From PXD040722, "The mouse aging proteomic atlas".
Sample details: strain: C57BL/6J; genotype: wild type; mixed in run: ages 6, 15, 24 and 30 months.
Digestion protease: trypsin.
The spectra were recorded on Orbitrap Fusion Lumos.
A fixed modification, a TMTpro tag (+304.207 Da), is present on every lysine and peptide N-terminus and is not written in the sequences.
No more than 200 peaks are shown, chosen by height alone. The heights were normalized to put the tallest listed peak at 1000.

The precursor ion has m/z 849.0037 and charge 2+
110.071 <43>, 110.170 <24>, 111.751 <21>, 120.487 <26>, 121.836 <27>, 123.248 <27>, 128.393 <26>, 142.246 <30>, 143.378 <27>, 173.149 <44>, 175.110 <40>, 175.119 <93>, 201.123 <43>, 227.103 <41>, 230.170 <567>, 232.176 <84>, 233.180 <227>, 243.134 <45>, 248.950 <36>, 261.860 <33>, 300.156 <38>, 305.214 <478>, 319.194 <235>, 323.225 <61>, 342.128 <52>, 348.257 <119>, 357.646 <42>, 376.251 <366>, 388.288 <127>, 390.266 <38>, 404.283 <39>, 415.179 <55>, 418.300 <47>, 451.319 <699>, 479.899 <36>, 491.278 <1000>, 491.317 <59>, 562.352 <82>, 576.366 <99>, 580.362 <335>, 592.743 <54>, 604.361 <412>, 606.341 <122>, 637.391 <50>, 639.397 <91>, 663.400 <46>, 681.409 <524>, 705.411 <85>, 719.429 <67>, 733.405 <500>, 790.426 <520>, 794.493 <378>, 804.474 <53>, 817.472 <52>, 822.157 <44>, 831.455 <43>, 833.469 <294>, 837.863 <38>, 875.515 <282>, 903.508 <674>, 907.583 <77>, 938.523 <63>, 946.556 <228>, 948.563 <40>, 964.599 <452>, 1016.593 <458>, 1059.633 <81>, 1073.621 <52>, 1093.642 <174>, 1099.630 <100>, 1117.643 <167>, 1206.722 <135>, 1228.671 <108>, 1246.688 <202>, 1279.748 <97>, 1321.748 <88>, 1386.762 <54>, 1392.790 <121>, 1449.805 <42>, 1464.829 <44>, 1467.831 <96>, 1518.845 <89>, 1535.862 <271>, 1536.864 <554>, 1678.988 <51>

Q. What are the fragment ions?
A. 451.319: y(1) +K | 580.362: y(2) +E | 681.409: y(3) +T | 794.493: y(4) +L | 907.583: y(5) +L | 964.599: y(6) +G | 1093.642: y(7) +E | 1206.722: y(8) +I | 1321.748: y(9) +D | 376.251: b(1) +A | 491.278: b(2) +D | 604.361: b(3) +I | 733.405: b(4) +E | 790.426: b(5) +G | 903.508: b(6) +L | 1016.593: b(7) +L | 1117.643: b(8) +T | 1246.688: b(9) +E | 562.352: y(2)-H2O | 663.400: y(3)-H2O | 1099.630: b(8)-H2O | 1228.671: b(9)-H2O | 348.257: a(1) | 576.366: a(3) | 705.411: a(4) | 875.515: a(6) | 243.134: internal IE | 300.156: internal IEG | 415.179: internal DIEG | 305.214: tag ion

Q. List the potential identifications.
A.
  ADIEGLLTEK, probability 0.99

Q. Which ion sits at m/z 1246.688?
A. mz=1246.688; ion=b(9); description=the first 9 residues (ADIEGLLTE), charge 1+

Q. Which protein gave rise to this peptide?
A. Golgin subfamily A member 4 (Golga4, Q91VW5), residues 1326 to 1335.

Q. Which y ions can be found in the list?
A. y1, y2, y3, y4, y5, y6, y7, y8 and y9.